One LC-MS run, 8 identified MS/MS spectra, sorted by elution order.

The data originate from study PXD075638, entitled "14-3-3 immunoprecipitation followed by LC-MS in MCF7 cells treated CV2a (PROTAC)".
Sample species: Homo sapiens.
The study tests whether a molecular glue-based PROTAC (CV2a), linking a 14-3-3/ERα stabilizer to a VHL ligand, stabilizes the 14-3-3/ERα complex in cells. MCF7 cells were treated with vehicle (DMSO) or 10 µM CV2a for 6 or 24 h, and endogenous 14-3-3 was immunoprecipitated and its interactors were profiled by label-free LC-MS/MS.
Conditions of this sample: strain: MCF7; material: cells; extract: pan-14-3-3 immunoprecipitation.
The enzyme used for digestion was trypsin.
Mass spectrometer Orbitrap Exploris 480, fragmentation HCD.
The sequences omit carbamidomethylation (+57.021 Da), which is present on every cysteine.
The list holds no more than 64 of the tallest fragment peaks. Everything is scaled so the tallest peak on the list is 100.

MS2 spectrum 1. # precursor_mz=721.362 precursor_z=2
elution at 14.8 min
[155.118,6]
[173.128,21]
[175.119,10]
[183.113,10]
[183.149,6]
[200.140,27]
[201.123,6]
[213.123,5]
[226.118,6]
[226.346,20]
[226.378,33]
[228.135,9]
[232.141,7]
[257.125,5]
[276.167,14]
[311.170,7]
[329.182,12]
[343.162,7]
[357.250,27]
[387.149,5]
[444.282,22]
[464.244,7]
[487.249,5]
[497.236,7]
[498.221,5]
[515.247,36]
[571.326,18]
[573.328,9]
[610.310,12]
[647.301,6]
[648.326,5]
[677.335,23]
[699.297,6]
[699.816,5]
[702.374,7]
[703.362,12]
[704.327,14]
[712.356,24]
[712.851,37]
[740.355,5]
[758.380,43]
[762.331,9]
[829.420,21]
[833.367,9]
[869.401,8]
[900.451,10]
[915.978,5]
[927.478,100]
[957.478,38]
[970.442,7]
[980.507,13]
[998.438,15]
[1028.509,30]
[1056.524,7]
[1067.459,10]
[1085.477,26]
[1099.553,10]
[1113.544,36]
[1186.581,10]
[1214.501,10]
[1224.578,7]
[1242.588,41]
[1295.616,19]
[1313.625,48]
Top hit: KAEGEPQEESPLK - firm, 99%
Modifications: none; Elemental formula: C61H100N16O24; Calculated monoisotopic mass: 1440.7096 Da; Matched intensity: 55%
Annotation:
b2-NH3: 183.113
b2: 200.140
internal PQ: 226.118
b3-H2O: 311.170
b3: 329.182
y3: 357.250
internal QEE: 387.149
y4: 444.282
y8^2: 464.244
a5: 487.249
b5-H2O: 497.236
b5-NH3: 498.221
b5: 515.247
y5: 573.328
y6: 702.374
precursor-H2O^2: 712.356
precursor-NH3^2: 712.851
b7: 740.355
b8: 869.401
y8: 927.478
b9: 998.438
y9: 1056.524
b10-H2O: 1067.459
b10: 1085.477
y10: 1113.544
y11-H2O: 1224.578
y11: 1242.588
b12: 1295.616
y12: 1313.625

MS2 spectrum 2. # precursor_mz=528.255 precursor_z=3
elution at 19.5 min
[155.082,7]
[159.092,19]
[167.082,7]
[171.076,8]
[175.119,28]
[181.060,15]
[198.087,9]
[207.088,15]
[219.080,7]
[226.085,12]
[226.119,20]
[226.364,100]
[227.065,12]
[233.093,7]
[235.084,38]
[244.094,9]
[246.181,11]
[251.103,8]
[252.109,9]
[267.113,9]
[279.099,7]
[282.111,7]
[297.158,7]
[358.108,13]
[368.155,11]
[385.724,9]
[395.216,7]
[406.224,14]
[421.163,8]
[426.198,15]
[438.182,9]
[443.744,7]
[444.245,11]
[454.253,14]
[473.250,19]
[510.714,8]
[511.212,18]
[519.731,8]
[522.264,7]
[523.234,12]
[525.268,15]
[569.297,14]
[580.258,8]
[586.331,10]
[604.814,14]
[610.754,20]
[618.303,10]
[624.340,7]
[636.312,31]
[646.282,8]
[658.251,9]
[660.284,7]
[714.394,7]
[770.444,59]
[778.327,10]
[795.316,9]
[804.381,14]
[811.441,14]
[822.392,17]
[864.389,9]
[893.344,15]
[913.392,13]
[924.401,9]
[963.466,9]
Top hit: QDMATEHPQAEVVK - good, 90%
Modifications: none; Elemental formula: C66H107N19O24S; Calculated monoisotopic mass: 1581.7457 Da; Matched intensity: 34%
Annotation:
b2-H2O: 226.085
b2-NH3: 227.065
b2: 244.094
y2: 246.181
internal PQA: 297.158
b3-NH3: 358.108
internal TEH: 368.155
y7^2: 385.724
internal PQAE: 426.198
y8^2: 454.253
b9-H2O^2: 510.714
b9-NH3^2: 511.212
internal PQAEV: 525.268
y10^2: 569.297
y11^2: 604.814
b11-H2O^2: 610.754
b6-H2O: 658.251
b12-H2O^2: 660.284
y7: 770.444
b7-H2O: 795.316
b8-NH3: 893.344

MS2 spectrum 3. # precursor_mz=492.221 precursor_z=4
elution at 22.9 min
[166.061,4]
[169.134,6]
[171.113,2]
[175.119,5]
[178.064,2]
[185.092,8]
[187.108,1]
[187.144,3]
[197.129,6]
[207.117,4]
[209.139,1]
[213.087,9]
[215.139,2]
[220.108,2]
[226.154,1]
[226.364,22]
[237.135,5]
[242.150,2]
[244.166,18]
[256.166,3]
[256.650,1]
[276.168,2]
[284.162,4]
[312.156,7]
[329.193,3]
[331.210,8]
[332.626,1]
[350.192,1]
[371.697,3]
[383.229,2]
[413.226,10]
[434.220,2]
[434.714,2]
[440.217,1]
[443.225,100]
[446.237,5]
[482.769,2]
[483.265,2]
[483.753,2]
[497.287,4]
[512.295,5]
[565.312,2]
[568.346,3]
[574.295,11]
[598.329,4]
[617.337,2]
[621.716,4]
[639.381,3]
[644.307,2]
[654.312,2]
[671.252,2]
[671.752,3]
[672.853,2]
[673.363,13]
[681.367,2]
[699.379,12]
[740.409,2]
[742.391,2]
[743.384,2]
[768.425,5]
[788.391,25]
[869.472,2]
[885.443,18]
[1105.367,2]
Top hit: VHCCPHGAFCDLVHTR - good, 90%
Modifications: only the fixed ones; Elemental formula: C82H124N28O23S3; Calculated monoisotopic mass: 1964.8556 Da; Matched intensity: 10%
Annotation:
y1: 175.119
y3^2: 207.117
a2: 209.139
b2: 237.135
y4^2: 256.650
y2: 276.168
y3: 413.226
y4: 512.295
b11^2: 671.252
b11^2 isotope: 671.752
y6: 740.409
Likely co-fragmented peptide: VPDVQDGVR, 2+, precursor 492.76. Ions: b2 197.129, b3 312.156, y3 331.210, y4 446.237, y5 574.295, b6 654.312, y6 673.363, y7 788.391, y8 885.443

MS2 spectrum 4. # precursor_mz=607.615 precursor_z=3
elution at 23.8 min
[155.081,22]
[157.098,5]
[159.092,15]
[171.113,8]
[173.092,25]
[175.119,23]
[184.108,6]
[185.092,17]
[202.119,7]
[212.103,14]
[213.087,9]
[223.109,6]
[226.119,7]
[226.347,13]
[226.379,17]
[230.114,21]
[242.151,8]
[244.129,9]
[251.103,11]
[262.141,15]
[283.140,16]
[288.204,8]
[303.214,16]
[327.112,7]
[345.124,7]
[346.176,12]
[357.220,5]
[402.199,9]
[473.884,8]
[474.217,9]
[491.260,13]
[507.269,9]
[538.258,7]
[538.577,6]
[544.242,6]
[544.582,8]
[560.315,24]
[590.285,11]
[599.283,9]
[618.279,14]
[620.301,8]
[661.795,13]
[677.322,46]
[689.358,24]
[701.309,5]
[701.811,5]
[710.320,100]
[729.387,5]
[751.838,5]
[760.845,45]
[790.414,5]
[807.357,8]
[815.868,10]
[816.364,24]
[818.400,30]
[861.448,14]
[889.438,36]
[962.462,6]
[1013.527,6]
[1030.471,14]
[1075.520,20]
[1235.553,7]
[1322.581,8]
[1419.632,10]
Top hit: ATQTPSCWAEEGAEKR - firm, 99%
Modifications: only the fixed ones; Elemental formula: C75H117N23O28S; Calculated monoisotopic mass: 1819.8159 Da; Matched intensity: 64%
Annotation:
b2-H2O: 155.081
internal PS-CO: 157.098
immonium W: 159.092
b2: 173.092
y1: 175.119
internal PS: 185.092
internal TQ-CO: 202.119
internal TQ-H2O: 212.103
internal TQ: 230.114
b3-H2O: 283.140
y2: 303.214
internal PSC-H2O: 327.112
internal PSC: 345.124
b4: 402.199
y9^2: 538.258
y5: 560.315
y10^2: 618.279
y11^2: 661.795
y6: 689.358
y12-H2O^2: 701.309
y12-NH3^2: 701.811
y12^2: 710.320
y13-H2O^2: 751.838
y13^2: 760.845
y14-H2O^2: 815.868
y14-NH3^2: 816.364
y7: 818.400
y8: 889.438
y9: 1075.520
y10: 1235.553
y11: 1322.581
y12: 1419.632

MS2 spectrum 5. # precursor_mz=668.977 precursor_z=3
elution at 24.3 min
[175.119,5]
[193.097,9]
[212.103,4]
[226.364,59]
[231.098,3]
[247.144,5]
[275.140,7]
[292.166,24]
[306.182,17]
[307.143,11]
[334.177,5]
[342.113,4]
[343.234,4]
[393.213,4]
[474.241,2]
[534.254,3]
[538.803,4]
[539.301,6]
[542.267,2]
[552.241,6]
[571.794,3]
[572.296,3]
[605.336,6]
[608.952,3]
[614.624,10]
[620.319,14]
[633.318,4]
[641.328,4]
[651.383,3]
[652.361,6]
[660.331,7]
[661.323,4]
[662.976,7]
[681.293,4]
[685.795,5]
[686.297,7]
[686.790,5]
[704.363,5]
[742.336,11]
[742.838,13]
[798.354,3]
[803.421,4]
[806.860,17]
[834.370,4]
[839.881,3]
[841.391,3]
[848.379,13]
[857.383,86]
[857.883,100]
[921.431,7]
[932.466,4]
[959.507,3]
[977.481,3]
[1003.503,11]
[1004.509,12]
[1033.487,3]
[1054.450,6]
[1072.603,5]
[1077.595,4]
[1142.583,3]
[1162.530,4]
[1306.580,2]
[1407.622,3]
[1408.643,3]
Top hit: YKTELCRPFEESGTCK - firm, 99%
Modifications: only the fixed ones; Elemental formula: C85H133N23O29S2; Calculated monoisotopic mass: 2003.9081 Da; Matched intensity: 55%
Annotation:
b2-NH3: 275.140
b2: 292.166
y2: 307.143
b3: 393.213
y5: 552.241
y15^3: 614.624
precursor-H2O^3: 662.976
y6: 681.293
y11^2: 685.795
y11^2 isotope: 686.297
y12^2: 742.336
y12^2 isotope: 742.838
y13^2: 806.860
y14-H2O^2: 848.379
y14^2: 857.383
y14^2 isotope: 857.883
y15^2: 921.431
y9: 1054.450

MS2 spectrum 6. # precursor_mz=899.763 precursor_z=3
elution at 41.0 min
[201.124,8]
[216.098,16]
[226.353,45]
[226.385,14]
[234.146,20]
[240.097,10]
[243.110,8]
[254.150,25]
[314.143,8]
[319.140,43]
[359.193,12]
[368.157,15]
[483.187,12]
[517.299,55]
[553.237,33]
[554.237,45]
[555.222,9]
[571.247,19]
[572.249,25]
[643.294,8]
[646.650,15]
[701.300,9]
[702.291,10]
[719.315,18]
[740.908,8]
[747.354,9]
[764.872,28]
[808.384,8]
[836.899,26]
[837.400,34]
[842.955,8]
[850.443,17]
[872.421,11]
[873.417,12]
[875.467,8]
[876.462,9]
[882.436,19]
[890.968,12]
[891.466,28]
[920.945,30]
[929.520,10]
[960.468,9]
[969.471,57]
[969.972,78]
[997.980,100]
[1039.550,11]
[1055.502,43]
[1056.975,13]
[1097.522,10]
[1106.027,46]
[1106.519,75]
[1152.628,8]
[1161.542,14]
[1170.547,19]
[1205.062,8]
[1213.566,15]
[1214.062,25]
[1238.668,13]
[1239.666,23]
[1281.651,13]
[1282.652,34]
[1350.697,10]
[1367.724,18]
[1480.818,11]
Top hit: ASLSQTDGPPAGSPGQDSDLRQELDR - good, 90%
Modifications: none; Elemental formula: C109H177N35O45; Calculated monoisotopic mass: 2696.2638 Da; Matched intensity: 42%
Annotation:
internal AGS: 216.098
b3-H2O: 254.150
b4: 359.193
y13^2: 764.872
y14^2: 808.384
y15^2: 836.899
y15^2 isotope: 837.400
y16^2: 872.421
y17^2: 920.945
y7: 929.520
y18-H2O^2: 960.468
y18^2: 969.471
y18^2 isotope: 969.972
y19^2: 997.980
y20^2: 1055.502
y21^2: 1106.027
y22-NH3^2: 1161.542
y23-NH3^2: 1205.062
y23^2: 1213.566
y23^2 isotope: 1214.062

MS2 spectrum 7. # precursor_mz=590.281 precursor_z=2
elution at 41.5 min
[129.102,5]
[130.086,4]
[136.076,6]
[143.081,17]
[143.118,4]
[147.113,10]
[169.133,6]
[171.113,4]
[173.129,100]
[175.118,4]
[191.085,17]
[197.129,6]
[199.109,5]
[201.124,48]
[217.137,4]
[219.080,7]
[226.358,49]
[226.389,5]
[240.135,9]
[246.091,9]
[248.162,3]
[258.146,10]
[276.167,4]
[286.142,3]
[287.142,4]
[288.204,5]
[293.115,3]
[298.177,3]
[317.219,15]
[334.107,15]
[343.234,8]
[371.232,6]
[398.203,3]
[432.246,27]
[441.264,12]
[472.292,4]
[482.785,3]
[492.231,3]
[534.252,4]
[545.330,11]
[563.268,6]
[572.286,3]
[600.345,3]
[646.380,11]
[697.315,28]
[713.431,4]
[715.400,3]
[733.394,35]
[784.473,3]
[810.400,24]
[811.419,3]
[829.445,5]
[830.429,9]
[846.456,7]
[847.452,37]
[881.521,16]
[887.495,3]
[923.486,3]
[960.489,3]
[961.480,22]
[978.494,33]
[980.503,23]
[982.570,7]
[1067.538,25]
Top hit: SMDLGIADETK - good, 90%
Modifications: none; Elemental formula: C48H82N12O20S; Calculated monoisotopic mass: 1178.5489 Da; Matched intensity: 13%
Annotation:
y1-H2O: 129.102
y1-NH3: 130.086
y1: 147.113
a2: 191.085
b2: 219.080
y2: 248.162
b3: 334.107
y4: 492.231
y5: 563.268
y8: 846.456
y9: 961.480
Likely co-fragmented peptide: ISGLIYEETR, 2+, precursor 590.81. Ions: y1 175.118, b2 201.124, b3 258.146, y2 276.167, b4 371.232, y4 534.252, y5 697.315, y6 810.400, y7 923.486, y8 980.503, y9 1067.538

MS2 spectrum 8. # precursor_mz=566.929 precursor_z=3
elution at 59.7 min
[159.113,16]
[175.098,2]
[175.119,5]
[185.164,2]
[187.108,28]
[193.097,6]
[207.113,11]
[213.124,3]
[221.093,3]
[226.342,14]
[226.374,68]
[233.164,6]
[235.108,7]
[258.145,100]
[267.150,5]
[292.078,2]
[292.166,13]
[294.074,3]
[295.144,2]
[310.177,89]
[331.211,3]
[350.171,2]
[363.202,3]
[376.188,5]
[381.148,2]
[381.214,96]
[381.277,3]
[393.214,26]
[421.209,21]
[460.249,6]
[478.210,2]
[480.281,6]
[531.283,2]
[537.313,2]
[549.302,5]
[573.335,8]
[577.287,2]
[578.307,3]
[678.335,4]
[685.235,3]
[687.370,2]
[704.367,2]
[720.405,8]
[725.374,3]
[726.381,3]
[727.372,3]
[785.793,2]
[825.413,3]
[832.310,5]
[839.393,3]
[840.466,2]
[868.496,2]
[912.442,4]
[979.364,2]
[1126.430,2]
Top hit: CGHSENFFFIEVGR - good, 90%
Modifications: only the fixed ones; Elemental formula: C76H107N21O22S; Calculated monoisotopic mass: 1697.7620 Da; Matched intensity: 7%
Annotation:
y1: 175.119
y3: 331.211
y4: 460.249
y5: 573.335
b6: 685.235
y6: 720.405
b7: 832.310
b8: 979.364
b9: 1126.430